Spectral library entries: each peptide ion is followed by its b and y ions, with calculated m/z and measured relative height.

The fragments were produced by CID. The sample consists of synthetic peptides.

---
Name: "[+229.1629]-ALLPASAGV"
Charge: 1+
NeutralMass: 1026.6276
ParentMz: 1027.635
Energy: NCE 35
mz: [527.375,414.291,853.534,782.497,910.556,501.267,695.465,301.207,614.351,624.428,727.435]
i: [100,39,37,24,19,16,16,7,6,3,1]
ann: ["b3","b2","b7","b6","b8","y6","b5","b1","y7","b4","y8"]

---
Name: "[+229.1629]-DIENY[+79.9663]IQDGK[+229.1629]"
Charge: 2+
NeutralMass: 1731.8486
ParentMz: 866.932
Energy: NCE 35
mz: [433.297,1300.566,345.197,789.467,587.324,1146.539,458.281,1388.666,676.383,944.396,1057.480,701.367,1185.539,548.324,1032.496,376.276,1357.587,1275.582]
i: [100,87,26,22,21,19,14,14,13,13,13,12,11,10,7,5,4,1]
ann: ["y2","b8","b1","y5","b3","y7","b2","y9","y4","b5","b6","b4","b7","y3","y6","y1","b9","y8"]

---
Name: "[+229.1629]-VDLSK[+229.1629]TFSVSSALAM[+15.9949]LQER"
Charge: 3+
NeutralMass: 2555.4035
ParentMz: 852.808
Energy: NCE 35
mz: [668.897,761.948,933.043,444.266,625.381,718.432,763.377,840.982,897.524,1034.530,1057.080,1114.593,1191.653,805.464,1006.561,1121.562]
i: [100,100,100,67,67,67,67,67,67,67,67,67,67,33,33,33]
ann: ["b8^2","b10^2","b14^2","b2","b7^2","b9^2","y6","b12^2","b13^2","y9","y17^2","y18^2","b18^2","b11^2","b15^2","y10"]

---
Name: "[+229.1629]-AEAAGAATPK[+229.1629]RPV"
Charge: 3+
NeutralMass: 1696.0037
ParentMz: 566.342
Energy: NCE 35
mz: [771.420,534.840,700.383,698.909,501.287,598.869,634.388,430.250,629.346,663.893,463.803,499.321,413.279,825.551,301.207,872.468,572.324,215.139,741.943,926.598,371.240,997.636,1125.694]
i: [100,27,19,17,16,13,10,8,8,8,7,7,6,6,5,5,3,2,2,2,1,1,1]
ann: ["b7","y8^2","b6","y12^2","b3","y10^2","y11^2","b2","b5","b10^2","y6^2","y7^2","y5^2","y5","b1","b8","b4","y2","b11^2","y6","y3","y7","y9"]

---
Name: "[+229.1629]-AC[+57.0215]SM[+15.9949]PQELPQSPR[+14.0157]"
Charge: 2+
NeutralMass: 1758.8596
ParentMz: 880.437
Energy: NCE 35
mz: [1065.569,598.331,711.415,1162.543,1049.459,695.305,548.270,840.457,461.238,301.207,1212.604,1299.636,1459.667,920.417,1474.687,286.187,373.219,1387.655,356.211,968.516,501.278,533.288,484.762,730.337,1259.596,1571.740]
i: [100,81,74,71,44,36,24,22,14,11,7,7,7,6,6,5,5,4,3,3,2,2,1,1,1,1]
ann: ["y9","y5","y6","b8","b7","b4","b3","y7","b2","b1","y10","y11","y12","b6","b11","y2","y3","b10","y6^2","y8","y4","y9^2","y8^2","y12^2","b9","b12"]

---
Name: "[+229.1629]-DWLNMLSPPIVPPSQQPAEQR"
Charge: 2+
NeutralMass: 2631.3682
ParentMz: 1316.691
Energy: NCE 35
mz: [1137.565,1089.560,1543.823,1002.528,1495.818,889.444,758.403,1630.855,1236.633,1396.750,644.361,531.276,1446.770,600.310,943.459,1040.512,1743.939,503.257,1186.613,1989.022,728.369,772.415,856.427,872.473,1349.717,1874.979]
i: [100,66,52,31,27,23,16,15,12,9,7,5,5,4,4,4,4,2,2,2,1,1,1,1,1,1]
ann: ["y10","b7","y14","b6","b11","b5","b4","y15","y11","b10","b3","b2","y13","y5","y8","y9","y16","y4","b8","y18","y6","y14^2","y7","y16^2","y12","y17"]